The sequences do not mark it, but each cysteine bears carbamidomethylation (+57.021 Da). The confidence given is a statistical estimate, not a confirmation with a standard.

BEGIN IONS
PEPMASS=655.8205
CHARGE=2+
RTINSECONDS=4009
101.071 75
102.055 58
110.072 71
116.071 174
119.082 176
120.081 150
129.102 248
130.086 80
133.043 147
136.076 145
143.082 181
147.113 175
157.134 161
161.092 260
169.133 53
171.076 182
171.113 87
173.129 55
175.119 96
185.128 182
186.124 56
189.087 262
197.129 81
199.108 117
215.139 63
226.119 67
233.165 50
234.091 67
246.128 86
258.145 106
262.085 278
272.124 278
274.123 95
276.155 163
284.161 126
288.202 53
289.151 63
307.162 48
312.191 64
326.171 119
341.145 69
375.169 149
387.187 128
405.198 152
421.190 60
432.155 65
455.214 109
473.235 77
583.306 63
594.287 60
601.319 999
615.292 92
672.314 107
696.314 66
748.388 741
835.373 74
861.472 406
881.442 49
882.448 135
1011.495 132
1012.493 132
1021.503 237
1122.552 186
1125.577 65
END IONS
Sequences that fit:
  STTCLFPVEEK (0.99)
PTMs: only the fixed ones | Molecular formula: C57H91N13O20S | Explained intensity: 66% | Bonds covered: 8 of 10 | Taxon: Homo sapiens | Measured neutral mass: 1309.626 Da | Cleavage: one end was not made by the enzyme
Fragment assignments: 601.32: y5, 748.39: y6, 861.47: y7, 272.12: b3-H2O, 262.09: int TC, 189.09: b2, 161.09: a2, 129.10: y1-H2O, 1021.50: y8, 1122.55: y9, 171.08: b2-H2O, 147.11: y1, 276.16: y2, 405.20: y3, 120.08: F immonium, 375.17: int TCL, 133.04: C(cam) immonium, 387.19: y3-H2O, 326.17: int PVE, 455.21: int PVEE, 258.15: y2-H2O, 274.12: int CL, 246.13: int CL-CO, 197.13: int PV, 130.09: y1-NH3, 234.09: int TC-CO, 432.16: b4-H2O, 583.31: y5-H2O, 421.19: int CLF, 102.06: E immonium, 169.13: int PV-CO

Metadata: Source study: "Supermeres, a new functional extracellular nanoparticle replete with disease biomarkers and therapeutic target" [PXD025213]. In terms of species, the sample is from Homo sapiens. Enzymatic digestion was performed using trypsin. Instrument used: Q Exactive Plus. Fragmentation used: HCD.